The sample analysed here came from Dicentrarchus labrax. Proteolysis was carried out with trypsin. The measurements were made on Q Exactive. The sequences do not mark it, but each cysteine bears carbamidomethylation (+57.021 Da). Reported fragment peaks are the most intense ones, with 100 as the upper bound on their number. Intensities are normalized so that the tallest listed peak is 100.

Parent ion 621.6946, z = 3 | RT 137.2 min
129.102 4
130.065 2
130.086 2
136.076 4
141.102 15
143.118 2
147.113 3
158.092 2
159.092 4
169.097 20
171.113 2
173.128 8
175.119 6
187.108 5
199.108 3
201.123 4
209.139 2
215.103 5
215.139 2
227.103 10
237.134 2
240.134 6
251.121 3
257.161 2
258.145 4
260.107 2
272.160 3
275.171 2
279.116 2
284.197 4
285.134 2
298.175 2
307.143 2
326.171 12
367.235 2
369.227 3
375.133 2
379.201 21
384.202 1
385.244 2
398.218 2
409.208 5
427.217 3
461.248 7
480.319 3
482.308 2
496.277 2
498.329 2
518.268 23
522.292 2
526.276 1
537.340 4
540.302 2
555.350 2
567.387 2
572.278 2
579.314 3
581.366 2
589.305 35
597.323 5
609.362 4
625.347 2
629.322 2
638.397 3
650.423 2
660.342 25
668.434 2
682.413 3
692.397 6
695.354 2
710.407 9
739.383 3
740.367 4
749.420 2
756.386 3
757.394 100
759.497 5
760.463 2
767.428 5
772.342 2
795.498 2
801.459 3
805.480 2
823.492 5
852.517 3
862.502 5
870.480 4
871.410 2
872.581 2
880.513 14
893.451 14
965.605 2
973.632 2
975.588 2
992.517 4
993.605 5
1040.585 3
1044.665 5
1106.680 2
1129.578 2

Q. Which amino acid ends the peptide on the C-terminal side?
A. R, arginine.

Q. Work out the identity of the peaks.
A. [(175.119, "y1 +R"), (461.248, "y4 +GTQ"), (518.268, "y5 +G"), (589.305, "y6 +A"), (660.342, "y7 +A"), (757.394, "y8 +P"), (379.201, "y8++"), (870.480, "y9 +L"), (1040.585, "y11 +GL"), (171.113, "b2 +LG"), (284.197, "b3 +L"), (609.362, "b6 +PEV"), (710.407, "b7 +T"), (823.492, "b8 +L"), (880.513, "b9 +G"), (993.605, "b10 +L"), (1106.680, "b11 +L"), (158.092, "y1-NH3"), (251.121, "y5-NH3++"), (572.278, "y6-NH3"), (739.383, "y8-H2O"), (740.367, "y8-NH3"), (692.397, "b7-H2O"), (805.480, "b8-H2O"), (862.502, "b9-H2O"), (975.588, "b10-H2O"), (143.118, "a2"), (581.366, "a6"), (682.413, "a7"), (795.498, "a8"), (852.517, "a9"), (965.605, "a10"), (141.102, "internal PA-CO"), (169.097, "internal PA"), (173.128, "internal VT-CO"), (199.108, "internal PE-CO"), (201.123, "internal VT"), (215.139, "internal TL"), (227.103, "internal PE"), (240.134, "internal PAA"), (272.160, "internal TLG"), (326.171, "internal PEV"), (385.244, "internal TLGL"), (427.217, "internal PEVT"), (540.302, "internal PEVTL"), (597.323, "internal PEVTLG")]

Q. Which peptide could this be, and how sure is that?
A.
1. LGLPEVTLGLLPAAGGTQR | 99%

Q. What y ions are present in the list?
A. y1, y4, y5, y6, y7, y8, y9 and y11.

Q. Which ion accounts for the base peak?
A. That's y8 at m/z 757.394, in other words the last 8 residues (PAAGGTQR), charge 1+.

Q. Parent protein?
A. Peroxisomal bifunctional enzyme (ehhadh, A0A8C4NT06), residues 119 to 137.